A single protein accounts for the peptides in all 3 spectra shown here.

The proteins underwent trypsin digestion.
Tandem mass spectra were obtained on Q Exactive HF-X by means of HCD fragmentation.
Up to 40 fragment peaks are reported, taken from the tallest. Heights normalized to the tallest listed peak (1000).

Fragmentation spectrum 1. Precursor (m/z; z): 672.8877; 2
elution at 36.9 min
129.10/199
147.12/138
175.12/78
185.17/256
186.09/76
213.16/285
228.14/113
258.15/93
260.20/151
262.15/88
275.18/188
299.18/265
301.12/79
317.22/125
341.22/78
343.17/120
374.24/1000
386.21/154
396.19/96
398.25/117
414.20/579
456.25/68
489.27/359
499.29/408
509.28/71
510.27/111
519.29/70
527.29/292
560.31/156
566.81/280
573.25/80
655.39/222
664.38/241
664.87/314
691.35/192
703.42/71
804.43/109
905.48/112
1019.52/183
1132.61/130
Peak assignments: 175.12 y1 | 262.15 y2 | 519.29 y4 | 691.35 y6 | 804.43 y7 | 905.48 y8 | 1019.52 y9 | 510.27 y9++ | 1132.61 y10 | 566.81 y10++ | 213.16 b2 | 185.17 a2 | 664.38 p-NH3++ | 386.21 internal NTLG
Proposed peptide: LVINTLGDKESR
Probability: 0.99

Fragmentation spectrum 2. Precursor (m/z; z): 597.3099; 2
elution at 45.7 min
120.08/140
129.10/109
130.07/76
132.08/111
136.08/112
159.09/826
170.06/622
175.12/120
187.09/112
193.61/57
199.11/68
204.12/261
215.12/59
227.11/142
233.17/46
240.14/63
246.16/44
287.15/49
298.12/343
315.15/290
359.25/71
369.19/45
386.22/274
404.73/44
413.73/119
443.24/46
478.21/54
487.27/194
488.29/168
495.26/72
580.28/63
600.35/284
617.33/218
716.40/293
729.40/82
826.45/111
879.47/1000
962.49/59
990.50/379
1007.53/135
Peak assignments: 175.12 y1 | 246.16 y2 | 359.25 y3 | 488.29 y4 | 617.33 y5 | 716.40 y6 | 879.47 y7 | 1007.53 y8 | 315.15 b2 | 478.21 b3 | 990.50 y8-NH3 | 495.26 y8-H2O++ | 298.12 b2-NH3 | 287.15 a2 | 136.08 immonium Y | 159.09 immonium W
Proposed peptide: WQYVEEIAR
Probability: 0.99
Probably mixed in: EKVGVMFGNPEITPGGR, 3+, precursor 596.65. Ions: 386.22 y4 | 487.27 y5 | 600.35 y6 | 729.40 y7 | 826.45 y8 | 962.49 b9

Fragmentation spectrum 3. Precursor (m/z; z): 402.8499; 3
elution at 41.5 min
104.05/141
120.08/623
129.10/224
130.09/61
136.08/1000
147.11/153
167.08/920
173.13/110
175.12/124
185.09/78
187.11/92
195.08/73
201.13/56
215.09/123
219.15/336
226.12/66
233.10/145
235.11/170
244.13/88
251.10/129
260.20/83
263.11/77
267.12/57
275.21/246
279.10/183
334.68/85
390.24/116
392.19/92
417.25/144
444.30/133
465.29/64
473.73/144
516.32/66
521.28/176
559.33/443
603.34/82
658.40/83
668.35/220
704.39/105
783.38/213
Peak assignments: 147.11 y1 | 275.21 y2 | 390.24 y3 | 521.28 y4 | 668.35 y5 | 334.68 y5++ | 783.38 y6 | 392.19 y6++ | 473.73 y7++ | 129.10 y1-H2O | 130.09 y1-NH3 | 187.11 y3-NH3++ | 233.10 a2 | 235.11 internal DF-CO | 244.13 internal DK | 251.10 internal YD-CO | 263.11 internal DF | 279.10 internal YD | 104.05 immonium M | 120.08 immonium F | 136.08 immonium Y
Proposed peptide: EMYDFMDKK
Probability: 0.99

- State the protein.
  Histidine--tRNA ligase (hisS, A0AAW8RCM8, Carnobacterium divergens).

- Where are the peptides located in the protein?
  WQYVEEIAR (20-28), EMYDFMDKK (64-72), LVINTLGDKESR (163-174).

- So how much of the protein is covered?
  They cover 30 of 440 residues (7%).